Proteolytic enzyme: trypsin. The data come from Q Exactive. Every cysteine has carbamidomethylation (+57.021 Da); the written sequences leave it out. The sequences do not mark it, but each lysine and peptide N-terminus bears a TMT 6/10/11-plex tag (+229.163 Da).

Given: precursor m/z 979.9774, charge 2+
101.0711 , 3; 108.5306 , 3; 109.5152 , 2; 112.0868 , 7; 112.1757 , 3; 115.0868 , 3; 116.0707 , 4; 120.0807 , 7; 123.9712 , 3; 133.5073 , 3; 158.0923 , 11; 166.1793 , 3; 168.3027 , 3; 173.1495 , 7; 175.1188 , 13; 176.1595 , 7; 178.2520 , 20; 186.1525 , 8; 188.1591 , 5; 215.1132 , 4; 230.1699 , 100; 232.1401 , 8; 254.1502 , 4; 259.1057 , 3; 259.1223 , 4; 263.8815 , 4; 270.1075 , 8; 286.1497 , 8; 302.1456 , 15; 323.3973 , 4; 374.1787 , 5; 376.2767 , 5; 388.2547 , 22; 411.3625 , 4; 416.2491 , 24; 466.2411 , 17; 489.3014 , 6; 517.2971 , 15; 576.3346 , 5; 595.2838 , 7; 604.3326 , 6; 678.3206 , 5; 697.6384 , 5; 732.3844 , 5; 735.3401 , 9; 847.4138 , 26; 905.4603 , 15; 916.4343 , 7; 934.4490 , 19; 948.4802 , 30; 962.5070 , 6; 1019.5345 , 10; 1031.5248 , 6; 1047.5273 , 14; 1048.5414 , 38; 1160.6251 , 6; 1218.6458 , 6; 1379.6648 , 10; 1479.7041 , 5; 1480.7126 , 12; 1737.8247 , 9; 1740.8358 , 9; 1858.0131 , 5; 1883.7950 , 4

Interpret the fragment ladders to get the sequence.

The 2+ precursor at m/z 979.9774 corresponds to a neutral mass of 1957.940 Da.

Reading from the C-terminal end, the y series starts at water plus a proton (19.018):
y1 175.1188: +156.1010 = R
y2 232.1401: +57.0213 = G
y4 466.2411: +234.1010 = a gap consistent with A + Y, or F + S, or H + P
y5 595.2838: +129.0427 = E
Between the last y ion and the whole peptide (MH+): 1363.66 = a gap of unknown composition

b ions, from the N-terminus, starting at a proton (1.007):
b1 416.2491: +415.2418 = W with the terminal +229.16
b2 517.2971: +101.0480 = T
b3 604.3326: +87.0355 = S
b4 732.3844: +128.0518 = Q
b5 847.4138: +115.0294 = D
b6 934.4490: +87.0352 = S
b7 1047.5273: +113.0783 = L/I
b8 1160.6251: +113.0978 = L/I

b 1160.6251 plus y 595.2838 differs from the neutral mass plus two protons by 204.05 = a gap consistent with G + M(+15.99)

These singly charged ions give only part of the sequence: WTSQDSLL[gap 204.05]E[gap 234.1010]GR. Mass does not tell L from I, so L stands for either.

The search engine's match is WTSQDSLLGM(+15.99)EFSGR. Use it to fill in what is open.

204.05 = GM(+15.99) (calculated 204.057)
234.1010 = FS (calculated 234.100)
Whole peptide: calculated 1957.941 Da, measured 1957.940.

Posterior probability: 99%
Assignments:
Q immonium: 101.07
R-17 immonium: 112.09
F immonium: 120.08
y1-17: 158.09
y1: 175.12
y2-17: 215.11
whole tag: 230.17
y2: 232.14
y3-17: 302.15
a1: 388.25
b1: 416.25
y4: 466.24
a2: 489.30
b2: 517.30
a3: 576.33
y5: 595.28
b3: 604.33
y12(2+): 678.32
b4: 732.38
y7-64: 735.34
b5: 847.41
b6-18: 916.43
b6: 934.45
a7: 1019.53
b7: 1047.53
y10-64: 1048.54
b8: 1160.63
y14-64: 1479.70